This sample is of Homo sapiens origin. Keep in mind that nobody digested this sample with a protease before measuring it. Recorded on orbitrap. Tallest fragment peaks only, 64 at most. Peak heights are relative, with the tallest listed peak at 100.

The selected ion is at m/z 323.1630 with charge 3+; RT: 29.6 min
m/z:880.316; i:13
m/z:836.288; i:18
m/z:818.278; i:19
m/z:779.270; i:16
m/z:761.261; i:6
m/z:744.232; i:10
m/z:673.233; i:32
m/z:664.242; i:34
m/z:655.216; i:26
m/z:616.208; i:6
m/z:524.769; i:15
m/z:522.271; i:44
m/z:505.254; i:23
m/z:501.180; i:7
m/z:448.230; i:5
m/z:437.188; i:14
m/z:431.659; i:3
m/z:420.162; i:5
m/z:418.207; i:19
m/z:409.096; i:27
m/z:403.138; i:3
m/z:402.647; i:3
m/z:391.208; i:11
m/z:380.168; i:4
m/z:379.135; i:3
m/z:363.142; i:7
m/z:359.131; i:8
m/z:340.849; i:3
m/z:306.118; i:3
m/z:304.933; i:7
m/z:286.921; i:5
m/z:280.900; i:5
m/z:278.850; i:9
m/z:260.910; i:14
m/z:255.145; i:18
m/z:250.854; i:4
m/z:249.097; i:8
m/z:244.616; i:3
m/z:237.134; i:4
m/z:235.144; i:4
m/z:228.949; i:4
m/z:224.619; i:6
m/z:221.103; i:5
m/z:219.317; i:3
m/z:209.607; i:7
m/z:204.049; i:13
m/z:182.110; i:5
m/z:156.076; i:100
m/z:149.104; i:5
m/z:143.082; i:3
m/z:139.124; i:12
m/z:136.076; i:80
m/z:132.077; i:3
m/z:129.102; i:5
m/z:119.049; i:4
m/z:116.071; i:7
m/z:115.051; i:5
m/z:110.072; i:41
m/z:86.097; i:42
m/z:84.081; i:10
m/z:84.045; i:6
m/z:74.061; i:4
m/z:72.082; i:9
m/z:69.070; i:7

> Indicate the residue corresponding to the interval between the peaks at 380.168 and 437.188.
The difference is 57.020, which corresponds to glycine (G), residue mass 57.021.

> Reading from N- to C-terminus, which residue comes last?
H, that is, histidine.

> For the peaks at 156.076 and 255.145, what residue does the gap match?
Peak-to-peak difference 99.069; matches valine (V), residue mass 99.068.

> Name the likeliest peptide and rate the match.
* GQHGGIYVH | very strong, 99%

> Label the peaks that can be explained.
156.076 y1; 255.145 y2; 418.207 y3; 209.607 y3++; 380.168 b4; 437.188 b5; 237.134 y2-H2O; 306.118 b3-NH3; 363.142 b4-NH3; 420.162 b5-NH3; 115.051 int GG; 72.082 Imm-V; 84.045 Imm-Q-NH3; 86.097 Imm-L/I; 110.072 Imm-H; 136.076 Imm-Y